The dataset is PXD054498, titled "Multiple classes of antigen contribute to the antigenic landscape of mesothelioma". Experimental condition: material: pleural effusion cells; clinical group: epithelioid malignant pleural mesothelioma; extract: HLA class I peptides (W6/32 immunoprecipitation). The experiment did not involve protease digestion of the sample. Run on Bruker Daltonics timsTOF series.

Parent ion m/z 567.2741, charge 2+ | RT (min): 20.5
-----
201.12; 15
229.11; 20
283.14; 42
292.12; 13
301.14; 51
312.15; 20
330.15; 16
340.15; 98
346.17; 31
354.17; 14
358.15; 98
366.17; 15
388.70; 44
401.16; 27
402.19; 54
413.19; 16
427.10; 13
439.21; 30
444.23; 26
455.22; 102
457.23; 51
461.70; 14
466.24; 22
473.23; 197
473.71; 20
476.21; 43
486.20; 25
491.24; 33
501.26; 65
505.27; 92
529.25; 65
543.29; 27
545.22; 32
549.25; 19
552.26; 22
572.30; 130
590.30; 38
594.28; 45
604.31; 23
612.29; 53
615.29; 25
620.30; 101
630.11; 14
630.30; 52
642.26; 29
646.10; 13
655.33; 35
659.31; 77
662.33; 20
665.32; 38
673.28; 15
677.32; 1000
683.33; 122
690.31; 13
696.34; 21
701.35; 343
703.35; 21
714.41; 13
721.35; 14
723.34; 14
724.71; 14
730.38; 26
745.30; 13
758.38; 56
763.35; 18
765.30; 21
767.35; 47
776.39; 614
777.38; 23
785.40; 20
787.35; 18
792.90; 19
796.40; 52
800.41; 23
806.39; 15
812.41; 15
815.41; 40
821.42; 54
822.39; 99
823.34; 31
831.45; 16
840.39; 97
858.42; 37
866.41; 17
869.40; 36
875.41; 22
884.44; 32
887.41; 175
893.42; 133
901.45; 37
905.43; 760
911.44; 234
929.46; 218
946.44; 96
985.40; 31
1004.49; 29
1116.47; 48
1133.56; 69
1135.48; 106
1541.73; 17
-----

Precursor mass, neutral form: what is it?
1132.534 Da [(m/z − 1.00728) × 2].

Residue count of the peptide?
Its length is 10 residues.

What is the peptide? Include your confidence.
EVEVGDKTAW (0.99)

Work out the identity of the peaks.
- a2, 201.12
- b2, 229.11
- a3, 330.15
- b3-H2O, 340.15
- b3, 358.15
- y7(2+), 388.70
- internal-EVGD, 401.16
- internal-GDKT, 402.19
- b4-H2O, 439.21
- b4, 457.23
- y4, 505.27
- y5, 620.30
- y6-H2O, 659.31
- y6, 677.32
- y7-H2O, 758.38
- y7, 776.39
- y7 iso1, 777.38
- b8-H2O, 840.39
- b8, 858.42
- y8-H2O, 887.41
- a9, 901.45
- y8, 905.43
- b9-H2O, 911.44
- b9, 929.46
- y9, 1004.49
Likely also present: SVMNPKPSSW/2 at m/z 566.77, with y4 476.21, y5 604.31, y6 701.35, y7 815.41, y8 946.44